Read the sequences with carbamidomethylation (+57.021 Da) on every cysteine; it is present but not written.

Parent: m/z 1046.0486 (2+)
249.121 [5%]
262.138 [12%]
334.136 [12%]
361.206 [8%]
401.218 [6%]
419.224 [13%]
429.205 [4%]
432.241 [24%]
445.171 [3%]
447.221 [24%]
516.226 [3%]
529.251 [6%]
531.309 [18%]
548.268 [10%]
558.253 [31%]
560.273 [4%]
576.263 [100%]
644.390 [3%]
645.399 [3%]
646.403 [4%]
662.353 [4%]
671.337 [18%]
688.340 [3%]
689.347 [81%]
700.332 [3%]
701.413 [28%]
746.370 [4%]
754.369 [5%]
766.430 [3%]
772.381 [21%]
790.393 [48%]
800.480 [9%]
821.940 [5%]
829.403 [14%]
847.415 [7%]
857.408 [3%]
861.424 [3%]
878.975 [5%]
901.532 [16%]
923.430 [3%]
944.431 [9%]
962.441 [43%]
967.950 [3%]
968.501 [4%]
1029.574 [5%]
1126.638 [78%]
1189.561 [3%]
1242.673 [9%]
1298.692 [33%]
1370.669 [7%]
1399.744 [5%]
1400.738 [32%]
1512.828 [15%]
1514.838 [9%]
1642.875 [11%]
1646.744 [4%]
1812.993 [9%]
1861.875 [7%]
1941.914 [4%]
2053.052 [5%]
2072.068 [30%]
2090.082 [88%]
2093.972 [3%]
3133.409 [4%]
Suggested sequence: M(ox)FGLKVTGDPGATVGLVAVDK
Posterior probability: 0.90
Modifications: oxidation on M1
Calculated mass: 2090.1082 Da
Precursor error: -12.2 ppm
Share of listed intensity explained: 27%
Cleavages seen: 13 of 20
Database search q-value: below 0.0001
Observed mass: 2090.083 Da
Order not shown by the fragments: M1-V6, G8-D9, D20-K21
Ion assignments:
262.14 → y2
361.21 → y3
432.24 → y4
531.31 → y5
644.39 → y6
701.41 → y7
800.48 → y8
901.53 → y9
1029.57 → y11
1126.64 → y12
1298.69 → y14
1399.74 → y15
560.27 → b11++
401.22 → b4-CH4SO
772.38 → b16-NH3++

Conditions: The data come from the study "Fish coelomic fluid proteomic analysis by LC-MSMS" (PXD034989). The proteins had been digested by trypsin. Instrument = timsTOF Pro.